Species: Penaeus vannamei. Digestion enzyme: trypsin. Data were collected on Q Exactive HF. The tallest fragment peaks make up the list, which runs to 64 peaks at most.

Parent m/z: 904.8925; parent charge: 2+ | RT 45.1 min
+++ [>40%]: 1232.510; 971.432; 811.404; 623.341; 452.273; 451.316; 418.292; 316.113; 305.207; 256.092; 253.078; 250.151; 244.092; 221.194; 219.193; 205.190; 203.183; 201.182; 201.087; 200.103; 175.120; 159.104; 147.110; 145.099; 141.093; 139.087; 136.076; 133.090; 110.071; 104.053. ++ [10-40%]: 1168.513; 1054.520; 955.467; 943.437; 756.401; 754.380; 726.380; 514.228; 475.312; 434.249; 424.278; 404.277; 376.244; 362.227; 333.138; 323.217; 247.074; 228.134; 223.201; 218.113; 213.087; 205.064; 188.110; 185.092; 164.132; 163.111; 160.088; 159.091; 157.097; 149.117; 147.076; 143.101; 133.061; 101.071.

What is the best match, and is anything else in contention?
(+304.21)-FGNMGC(+57.02)M(+15.99)GGLMDQA, almost certain, 98%

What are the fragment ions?
218.113 -> y2+, 333.138 -> y3+, 452.273 -> b1+, 623.341 -> b3+, 754.380 -> b4+, 811.404 -> b5+, 971.432 -> b6+, 1232.510 -> b9+, 200.103 -> y2-H2O+, 201.087 -> y2-NH3+, 316.113 -> y3-NH3+, 1168.513 -> b9-CH4SO+, 943.437 -> a6+, 228.134 -> internal GGL, 101.071 -> imm(Q), 104.053 -> imm(M)